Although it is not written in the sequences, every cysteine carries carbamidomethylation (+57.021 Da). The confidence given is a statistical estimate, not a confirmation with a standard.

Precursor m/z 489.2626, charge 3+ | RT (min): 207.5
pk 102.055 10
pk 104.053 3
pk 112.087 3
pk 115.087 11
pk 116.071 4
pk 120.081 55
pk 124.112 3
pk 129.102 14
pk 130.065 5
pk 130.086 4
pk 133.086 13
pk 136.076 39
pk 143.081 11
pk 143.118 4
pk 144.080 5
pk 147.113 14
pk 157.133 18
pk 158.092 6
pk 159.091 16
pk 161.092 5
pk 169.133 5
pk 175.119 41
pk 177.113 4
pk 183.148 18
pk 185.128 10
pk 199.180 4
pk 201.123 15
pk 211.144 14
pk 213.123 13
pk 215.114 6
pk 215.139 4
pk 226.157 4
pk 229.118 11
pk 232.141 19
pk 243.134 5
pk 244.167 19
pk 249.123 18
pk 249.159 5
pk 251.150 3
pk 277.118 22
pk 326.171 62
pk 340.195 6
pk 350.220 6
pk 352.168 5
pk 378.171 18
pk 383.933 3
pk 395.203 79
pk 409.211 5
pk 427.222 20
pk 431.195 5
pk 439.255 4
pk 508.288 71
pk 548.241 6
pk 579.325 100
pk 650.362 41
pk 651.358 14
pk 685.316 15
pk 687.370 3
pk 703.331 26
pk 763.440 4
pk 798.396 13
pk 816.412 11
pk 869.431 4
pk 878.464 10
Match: FETPLDLAALYGR
Probability correct: 99%
Mass error: +3.2 ppm
Share of listed intensity explained: 79%
Backbone bonds with an ion: 10 of 12
From protein: Ankyrin repeat and SAM domain-containing protein 1A (ANKS1A, Q92625)
Residues: 182-194
Protein's organism: Homo sapiens
Precursor neutral mass: 1464.766 Da
Peak identities: Imm-E 102.055; Imm-R-NH3 112.087; AA-CO internal 115.087; Imm-F 120.081; Imm-Y 136.076; AA internal 143.081; LA-CO internal 157.133; y1-NH3 158.092; y1 175.119; PL-CO internal 183.148; LA internal 185.128; LD-CO internal 201.123; PL internal 211.144; y2-NH3 215.114; LD internal 229.118; y2 232.141; a2 249.123; b2 277.118; PLD internal 326.171; b3 378.171; y3 395.203; TPLD internal 427.222; PLDL internal 439.255; y4 508.288; y5 579.325; y6 650.362; b6-H2O 685.316; b6 703.331; y7 763.440; b7-H2O 798.396; b7 816.412; b8-H2O 869.431; y8 878.464

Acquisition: Organism: Homo sapiens. Recorded for this sample: material: colorectal tissue, microdissected cells (FFPE); clinical group: cancer. Digested with trypsin. Fragmentation was carried out by HCD.